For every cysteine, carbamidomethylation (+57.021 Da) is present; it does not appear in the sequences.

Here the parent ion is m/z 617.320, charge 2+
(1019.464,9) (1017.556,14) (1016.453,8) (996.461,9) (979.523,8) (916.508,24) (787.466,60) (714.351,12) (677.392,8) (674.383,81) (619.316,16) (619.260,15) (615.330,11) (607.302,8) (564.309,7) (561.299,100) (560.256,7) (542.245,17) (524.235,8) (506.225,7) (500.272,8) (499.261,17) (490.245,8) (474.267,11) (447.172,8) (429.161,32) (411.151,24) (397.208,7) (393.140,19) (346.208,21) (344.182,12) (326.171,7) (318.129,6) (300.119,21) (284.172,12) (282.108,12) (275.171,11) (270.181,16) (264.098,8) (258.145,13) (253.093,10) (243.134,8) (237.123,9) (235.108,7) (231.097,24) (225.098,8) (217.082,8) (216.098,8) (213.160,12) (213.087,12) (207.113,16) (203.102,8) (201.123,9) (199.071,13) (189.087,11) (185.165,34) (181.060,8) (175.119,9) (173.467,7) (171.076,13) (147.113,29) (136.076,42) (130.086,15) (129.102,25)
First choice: ESTELISQAQK (prob. 0.99)
PTMs: none
Formula: C51H88N14O21
Theoretical neutral mass: 1232.6248 Da
Explained intensity: 59%
Cleavages seen: 9 of 10
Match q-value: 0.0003
Observed mass: 1232.625 Da
Fragment assignments:
147.11,y(1)
275.17,y(2)
346.21,y(3)
474.27,y(4)
561.30,y(5)
674.38,y(6)
787.47,y(7)
916.51,y(8)
1017.56,y(9)
217.08,b(2)
318.13,b(3)
447.17,b(4)
560.26,b(5)
129.10,y(1)-H2O
130.09,y(1)-NH3
258.15,y(2)-NH3
500.27,y(9)-H2O++
199.07,b(2)-H2O
300.12,b(3)-H2O
429.16,b(4)-H2O
542.25,b(5)-H2O
189.09,a(2)
201.12,internal-IS
203.10,internal-TE-CO
213.09,internal-TE-H2O
216.10,internal-SQ
231.10,internal-TE
243.13,internal-EL
326.17,internal-TEL-H2O
344.18,internal-TEL

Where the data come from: Proteolysis: trypsin. Measured on Orbitrap Fusion (HCD).